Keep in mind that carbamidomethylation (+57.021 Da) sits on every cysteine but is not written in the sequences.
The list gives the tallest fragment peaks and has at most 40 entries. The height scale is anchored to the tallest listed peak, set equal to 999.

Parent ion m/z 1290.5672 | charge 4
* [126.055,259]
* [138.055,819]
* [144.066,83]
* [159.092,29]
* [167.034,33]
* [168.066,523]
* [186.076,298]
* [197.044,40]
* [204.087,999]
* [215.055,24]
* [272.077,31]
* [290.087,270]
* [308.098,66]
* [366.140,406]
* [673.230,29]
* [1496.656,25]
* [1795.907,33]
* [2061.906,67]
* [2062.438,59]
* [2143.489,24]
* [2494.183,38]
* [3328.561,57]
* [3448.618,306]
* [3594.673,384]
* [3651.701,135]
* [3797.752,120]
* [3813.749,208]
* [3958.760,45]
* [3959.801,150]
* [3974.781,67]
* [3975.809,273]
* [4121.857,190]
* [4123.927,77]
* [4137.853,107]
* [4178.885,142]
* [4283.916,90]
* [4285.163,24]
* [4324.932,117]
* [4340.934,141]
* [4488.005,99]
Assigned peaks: no assignments
Top hit: unassigned
Measured neutral mass: 5158.240 Da

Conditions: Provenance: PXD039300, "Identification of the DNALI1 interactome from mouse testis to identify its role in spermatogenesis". Source organism: Mus musculus. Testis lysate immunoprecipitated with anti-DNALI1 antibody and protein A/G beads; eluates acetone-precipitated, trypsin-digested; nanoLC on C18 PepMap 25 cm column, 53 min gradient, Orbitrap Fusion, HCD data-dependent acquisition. Conditions of this sample: material: testis; genotype: wild type; treatment: anti-DNALI1 immunoprecipitation; extract: anti-DNALI1 immunoprecipitate; method: Orbitrap Fusion HCD DDA. Digestion was done with trypsin. Where isotope peaks gave a fragment's charge, it was converted to its singly charged m/z.